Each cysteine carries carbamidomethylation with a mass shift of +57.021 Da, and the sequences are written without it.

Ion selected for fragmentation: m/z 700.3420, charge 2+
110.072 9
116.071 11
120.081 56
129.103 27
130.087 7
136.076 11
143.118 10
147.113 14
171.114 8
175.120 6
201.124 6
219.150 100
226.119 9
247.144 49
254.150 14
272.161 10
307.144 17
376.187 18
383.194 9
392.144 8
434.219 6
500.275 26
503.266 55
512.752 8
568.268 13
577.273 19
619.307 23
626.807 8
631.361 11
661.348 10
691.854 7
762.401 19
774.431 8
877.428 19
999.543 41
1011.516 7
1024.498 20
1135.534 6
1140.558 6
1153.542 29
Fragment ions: y1 +K at 147.113, y2 +C at 307.144, y4 +PV at 503.266, y5 +K at 631.361, y6 +M at 762.401, y7 +D at 877.428, y8 +F at 1024.498, y8++ at 512.752, y9 +E at 1153.542, y9++ at 577.273, y10++ +V at 626.807, b2 +FV at 247.144, b3 +E at 376.187, y1-H2O at 129.103, y1-NH3 at 130.087, y9-H2O at 1135.534, y9-H2O++ at 568.268, a2 at 219.150, internal EFD at 392.144, imm F at 120.081
First choice: FVEFDMKPVCK (secure)
Chemical formula: C64H98N14O17S2; Share of listed intensity explained: 68%; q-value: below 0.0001

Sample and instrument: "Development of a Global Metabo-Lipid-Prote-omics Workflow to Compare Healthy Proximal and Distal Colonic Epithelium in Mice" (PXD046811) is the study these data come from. Sample from Mus musculus. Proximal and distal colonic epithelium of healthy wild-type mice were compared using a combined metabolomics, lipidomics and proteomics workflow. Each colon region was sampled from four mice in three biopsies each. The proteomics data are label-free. The sample: genotype: wild type; health: healthy. The protease here was trypsin. Mass spectrometer: Q Exactive HF-X. Fragmentation method: HCD.